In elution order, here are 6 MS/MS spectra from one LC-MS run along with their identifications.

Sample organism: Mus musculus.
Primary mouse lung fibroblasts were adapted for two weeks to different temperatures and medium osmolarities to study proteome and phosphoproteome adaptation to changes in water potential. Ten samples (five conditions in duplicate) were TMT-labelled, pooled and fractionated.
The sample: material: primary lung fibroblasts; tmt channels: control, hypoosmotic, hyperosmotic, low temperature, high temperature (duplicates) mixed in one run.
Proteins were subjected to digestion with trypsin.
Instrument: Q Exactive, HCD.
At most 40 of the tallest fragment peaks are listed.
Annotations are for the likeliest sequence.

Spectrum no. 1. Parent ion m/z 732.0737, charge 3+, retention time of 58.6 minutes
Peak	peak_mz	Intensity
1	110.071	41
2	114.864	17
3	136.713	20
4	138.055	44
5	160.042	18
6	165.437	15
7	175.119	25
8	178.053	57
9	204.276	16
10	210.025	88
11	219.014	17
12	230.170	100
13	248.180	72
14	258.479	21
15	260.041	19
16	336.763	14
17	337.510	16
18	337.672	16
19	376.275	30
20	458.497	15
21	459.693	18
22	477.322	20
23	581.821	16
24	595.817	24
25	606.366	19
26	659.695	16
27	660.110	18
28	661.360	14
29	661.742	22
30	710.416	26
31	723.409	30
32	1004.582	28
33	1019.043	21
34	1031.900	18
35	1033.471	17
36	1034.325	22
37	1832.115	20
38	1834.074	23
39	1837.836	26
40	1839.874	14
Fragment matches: 230.170 is whole tag; 376.275 is y1; 477.322 is y2; 595.817 is b6++; 606.366 is y3; 1004.582 is y7
Best hit: [+229.1629]-EESEK[+229.1629]EPTTVETK[+229.1629] [good, 90%]
Chemical formula: C86[13C]12H163N18[15N]3O34 | Precursor error: +0.4 ppm | Matched intensity: 21% | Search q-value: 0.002 | Protein match: E3 ubiquitin-protein ligase makorin-1 (Mkrn1, Q9QXP6) | Location: 198-210 | Species: Mus musculus | Residues whose order the peaks leave open: E1-E6, P7-V10

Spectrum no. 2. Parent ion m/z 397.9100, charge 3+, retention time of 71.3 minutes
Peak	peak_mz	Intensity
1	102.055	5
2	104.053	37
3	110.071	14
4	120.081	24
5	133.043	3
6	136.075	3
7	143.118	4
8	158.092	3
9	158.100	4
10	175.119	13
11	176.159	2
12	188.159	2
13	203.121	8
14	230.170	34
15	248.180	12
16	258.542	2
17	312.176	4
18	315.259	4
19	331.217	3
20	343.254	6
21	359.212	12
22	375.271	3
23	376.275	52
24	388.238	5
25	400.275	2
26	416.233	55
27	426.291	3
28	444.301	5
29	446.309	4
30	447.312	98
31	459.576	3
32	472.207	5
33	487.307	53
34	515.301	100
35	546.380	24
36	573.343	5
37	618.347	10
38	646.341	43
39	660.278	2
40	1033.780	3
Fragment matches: 102.055 is imm. E; 104.053 is imm. M; 230.170 is whole tag; 331.217 is a1; 359.212 is b1; 376.275 is y1; 388.238 is a2; 416.233 is b2; 447.312 is y2; 487.307 is a3; 515.301 is b3; 546.380 is y3; 618.347 is a4; 646.341 is b4
Best hit: [+229.1629]-EGVMVAK[+229.1629] [firm, 99%]
Chemical formula: C47[13C]8H96N10[15N]2O14S | Precursor error: -1.4 ppm | Matched intensity: 79% | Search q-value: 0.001 | Residues whose order the peaks leave open: none

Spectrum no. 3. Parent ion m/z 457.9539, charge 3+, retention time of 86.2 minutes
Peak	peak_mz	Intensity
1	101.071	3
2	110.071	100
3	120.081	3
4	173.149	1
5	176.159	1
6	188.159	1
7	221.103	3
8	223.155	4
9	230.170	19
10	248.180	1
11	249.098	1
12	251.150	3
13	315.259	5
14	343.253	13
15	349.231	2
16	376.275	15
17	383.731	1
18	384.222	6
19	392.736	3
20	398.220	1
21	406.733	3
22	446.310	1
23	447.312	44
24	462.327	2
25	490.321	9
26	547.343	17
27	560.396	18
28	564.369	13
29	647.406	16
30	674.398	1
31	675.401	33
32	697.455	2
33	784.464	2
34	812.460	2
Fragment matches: 101.071 is imm. Q; 110.071 is imm. H; 120.081 is imm. F; 223.155 is int HL-CO; 230.170 is whole tag; 251.150 is int HL; 315.259 is a1; 343.253 is b1; 349.231 is y4++; 376.275 is y1; 398.220 is b5-NH3++; 406.733 is b5++; 447.312 is y2; 462.327 is a2; 490.321 is b2; 547.343 is b3; 560.396 is y3; 647.406 is a4; 675.401 is b4; 697.455 is y4; 784.464 is a5; 812.460 is b5
Best hit: [+229.1629]-LFGQHLAK[+229.1629] [firm, 99%]
Chemical formula: C59[13C]8H108N14[15N]2O14 | Precursor error: -3.0 ppm | Matched intensity: 90% | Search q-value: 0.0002 | Protein match: Torsin-1A (Tor1a, Q9ER39) | Location: 70-77 | Species: Mus musculus | Residues whose order the peaks leave open: none

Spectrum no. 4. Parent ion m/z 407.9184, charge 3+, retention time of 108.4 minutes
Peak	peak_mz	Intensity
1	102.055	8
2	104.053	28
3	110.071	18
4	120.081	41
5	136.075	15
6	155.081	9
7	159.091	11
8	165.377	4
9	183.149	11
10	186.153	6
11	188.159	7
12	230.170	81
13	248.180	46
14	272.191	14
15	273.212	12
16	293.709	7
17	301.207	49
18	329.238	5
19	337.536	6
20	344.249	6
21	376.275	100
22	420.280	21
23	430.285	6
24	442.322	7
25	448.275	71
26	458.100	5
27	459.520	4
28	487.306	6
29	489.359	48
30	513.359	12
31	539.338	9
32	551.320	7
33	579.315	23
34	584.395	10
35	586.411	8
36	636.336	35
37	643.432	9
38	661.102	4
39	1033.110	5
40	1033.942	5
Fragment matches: 104.053 is imm. M; 120.081 is imm. F; 155.081 is int GP; 230.170 is whole tag; 273.212 is a1; 293.709 is y3++; 301.207 is b1; 376.275 is y1; 420.280 is a2; 448.275 is b2; 489.359 is y2; 551.320 is a3; 579.315 is b3; 586.411 is y3; 636.336 is b4; 643.432 is y4
Best hit: [+229.1629]-AFMGPLK[+229.1629] [firm, 99%]
Chemical formula: C52[13C]8H98N10[15N]2O12S | Precursor error: -1.9 ppm | Matched intensity: 71% | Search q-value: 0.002 | Protein match: Large ribosomal subunit protein uL3 (Rpl3, P27659) | Location: 387-393 | Species: Mus musculus | Residues whose order the peaks leave open: none

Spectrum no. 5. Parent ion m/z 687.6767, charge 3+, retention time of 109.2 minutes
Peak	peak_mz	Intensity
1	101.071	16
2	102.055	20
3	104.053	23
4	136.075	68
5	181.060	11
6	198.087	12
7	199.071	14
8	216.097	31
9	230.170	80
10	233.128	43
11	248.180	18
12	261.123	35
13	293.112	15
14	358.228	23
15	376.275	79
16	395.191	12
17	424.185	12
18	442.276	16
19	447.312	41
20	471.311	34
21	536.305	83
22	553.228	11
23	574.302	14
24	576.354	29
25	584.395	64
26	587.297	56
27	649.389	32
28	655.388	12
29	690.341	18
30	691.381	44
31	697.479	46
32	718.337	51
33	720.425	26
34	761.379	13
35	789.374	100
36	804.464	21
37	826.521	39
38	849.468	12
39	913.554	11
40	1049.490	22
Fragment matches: 102.055 is imm. E; 104.053 is imm. M; 136.075 is imm. Y; 230.170 is whole tag; 233.128 is int PY-CO; 261.123 is int PY; 293.112 is int YE; 376.275 is y1; 424.185 is int PYY; 536.305 is y2; 553.228 is int PYYE; 587.297 is b3; 649.389 is y3; 690.341 is a4; 718.337 is b4; 720.425 is y4; 761.379 is a5; 789.374 is b5; 849.468 is y5; 1049.490 is b7
Best hit: [+229.1629]-ENNMAPYYEALC[+57.0215]K[+229.1629] [firm, 99%]
Chemical formula: C85[13C]8H143N19[15N]2O27S2 | Precursor error: -1.5 ppm | Matched intensity: 61% | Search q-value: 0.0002 | Protein match: 26S proteasome non-ATPase regulatory subunit 6 (Psmd6, Q99JI4) | Location: 47-59 | Species: Mus musculus | Residues whose order the peaks leave open: E1-N3, P6-Y7
Probably co-isolated: [+229.1629]-QLLLESQSQLDEAK[+229.1629], 3+, precursor 687.39. Ions: 447.312 is y2; 471.311 is b2; 576.354 is y3; 584.395 is b3; 691.381 is y4; 697.479 is b4; 804.464 is y5; 826.521 is b5; 913.554 is b6

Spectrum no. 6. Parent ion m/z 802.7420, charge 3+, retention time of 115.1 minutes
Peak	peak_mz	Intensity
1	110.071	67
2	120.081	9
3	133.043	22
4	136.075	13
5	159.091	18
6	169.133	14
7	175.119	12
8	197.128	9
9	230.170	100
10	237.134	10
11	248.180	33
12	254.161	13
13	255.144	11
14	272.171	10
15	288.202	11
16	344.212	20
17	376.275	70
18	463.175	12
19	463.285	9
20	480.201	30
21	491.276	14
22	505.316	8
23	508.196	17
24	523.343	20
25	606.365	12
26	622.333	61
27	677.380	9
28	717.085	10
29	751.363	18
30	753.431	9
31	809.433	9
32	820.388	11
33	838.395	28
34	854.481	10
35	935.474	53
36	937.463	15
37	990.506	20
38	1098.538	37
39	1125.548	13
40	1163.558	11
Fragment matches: 120.081 is imm. F; 159.091 is imm. W; 230.170 is whole tag; 344.212 is b1; 376.275 is y1; 463.285 is a2; 491.276 is b2; 677.380 is y3; 751.363 is b4; 820.388 is b5-H2O; 838.395 is b5; 937.463 is b6; 990.506 is y6; 1163.558 is b8
Best hit: [+229.1629]-NFMESVPEPRPSEWDK[+229.1629] [firm, 99%]
Chemical formula: C102[13C]8H166N24[15N]2O32S | Precursor error: -2.1 ppm | Matched intensity: 40% | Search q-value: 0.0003 | Protein match: Protein 4.1 (Epb41, P48193) | Location: 685-700 | Species: Mus musculus | Residues whose order the peaks leave open: M3-E4, P7-E8, P9-R10, P11-E13, W14-D15